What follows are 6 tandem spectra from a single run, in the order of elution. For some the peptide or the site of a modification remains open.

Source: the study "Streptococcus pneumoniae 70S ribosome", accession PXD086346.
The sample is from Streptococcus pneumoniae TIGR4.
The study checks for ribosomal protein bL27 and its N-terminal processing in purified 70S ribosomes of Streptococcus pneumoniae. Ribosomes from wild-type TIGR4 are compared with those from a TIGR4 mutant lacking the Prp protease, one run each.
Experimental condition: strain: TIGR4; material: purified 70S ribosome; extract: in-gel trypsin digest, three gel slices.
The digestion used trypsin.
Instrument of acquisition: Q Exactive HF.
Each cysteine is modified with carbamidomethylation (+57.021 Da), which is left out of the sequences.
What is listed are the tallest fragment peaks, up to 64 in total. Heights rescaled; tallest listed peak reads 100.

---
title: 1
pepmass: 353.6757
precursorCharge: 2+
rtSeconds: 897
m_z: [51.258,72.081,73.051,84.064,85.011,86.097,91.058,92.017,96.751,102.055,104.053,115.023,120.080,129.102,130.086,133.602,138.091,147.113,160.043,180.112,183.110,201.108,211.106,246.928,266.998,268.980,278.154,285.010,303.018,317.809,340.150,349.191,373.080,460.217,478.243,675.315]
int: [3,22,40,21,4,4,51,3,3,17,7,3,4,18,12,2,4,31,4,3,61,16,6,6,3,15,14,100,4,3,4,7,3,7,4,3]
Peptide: none found

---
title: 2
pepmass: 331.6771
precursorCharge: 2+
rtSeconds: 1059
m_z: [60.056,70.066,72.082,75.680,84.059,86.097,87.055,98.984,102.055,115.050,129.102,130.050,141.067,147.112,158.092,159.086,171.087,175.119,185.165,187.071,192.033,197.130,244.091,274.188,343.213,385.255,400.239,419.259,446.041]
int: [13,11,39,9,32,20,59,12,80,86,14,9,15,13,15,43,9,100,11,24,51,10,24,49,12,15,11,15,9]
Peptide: no reliable match

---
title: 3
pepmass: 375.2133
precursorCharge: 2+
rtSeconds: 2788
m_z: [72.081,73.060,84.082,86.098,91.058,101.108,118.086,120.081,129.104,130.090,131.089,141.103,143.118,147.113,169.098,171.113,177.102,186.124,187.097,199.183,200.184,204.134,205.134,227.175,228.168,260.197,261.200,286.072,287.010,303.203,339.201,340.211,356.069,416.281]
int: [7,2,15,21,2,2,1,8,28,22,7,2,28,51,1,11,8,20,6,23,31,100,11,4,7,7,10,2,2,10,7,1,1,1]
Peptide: DFALVGK
Confidence: fair
Could also be: none found
Peak identities: 204.134 y2 | 147.113 y1 | 129.104 y1-18 | 86.098 immonium L/I | 186.124 y2-18 | 84.082 immonium K-17 | 303.203 y3 | 120.081 immonium F | 72.081 immonium V | 101.108 immonium K | 416.281 y4

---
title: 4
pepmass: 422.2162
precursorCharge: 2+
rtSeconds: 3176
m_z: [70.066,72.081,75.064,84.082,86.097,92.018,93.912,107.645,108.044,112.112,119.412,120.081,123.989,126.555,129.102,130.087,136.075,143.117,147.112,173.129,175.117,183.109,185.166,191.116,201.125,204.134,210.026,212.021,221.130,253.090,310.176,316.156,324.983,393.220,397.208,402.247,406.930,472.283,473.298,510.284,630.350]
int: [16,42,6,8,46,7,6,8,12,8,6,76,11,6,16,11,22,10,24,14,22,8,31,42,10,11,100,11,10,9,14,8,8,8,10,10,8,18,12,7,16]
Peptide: AFDLSYK
Confidence: fair
Could also be: none found
Peak identities: 120.081 immonium F | 86.097 immonium L/I | 191.116 a2 | 147.112 y1 | 136.075 immonium Y | 129.102 y1-18 | 310.176 y2 | 130.087 y1-17 | 397.208 y3 | 84.082 immonium K-17 | 510.284 y4

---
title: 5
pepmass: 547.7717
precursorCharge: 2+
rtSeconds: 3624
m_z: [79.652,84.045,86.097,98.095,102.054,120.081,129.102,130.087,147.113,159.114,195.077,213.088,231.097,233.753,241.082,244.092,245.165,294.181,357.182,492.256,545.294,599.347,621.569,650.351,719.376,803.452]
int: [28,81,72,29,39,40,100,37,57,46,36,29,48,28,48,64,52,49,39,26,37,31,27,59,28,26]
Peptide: none found

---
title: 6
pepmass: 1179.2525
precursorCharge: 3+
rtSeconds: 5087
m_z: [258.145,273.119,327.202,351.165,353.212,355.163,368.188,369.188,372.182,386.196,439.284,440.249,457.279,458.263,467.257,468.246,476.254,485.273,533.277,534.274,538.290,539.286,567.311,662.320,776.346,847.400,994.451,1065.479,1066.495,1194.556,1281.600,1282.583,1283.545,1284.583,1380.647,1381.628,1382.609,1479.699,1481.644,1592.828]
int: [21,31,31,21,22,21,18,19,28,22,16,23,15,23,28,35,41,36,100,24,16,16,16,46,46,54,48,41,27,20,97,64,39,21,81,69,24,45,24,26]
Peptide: none found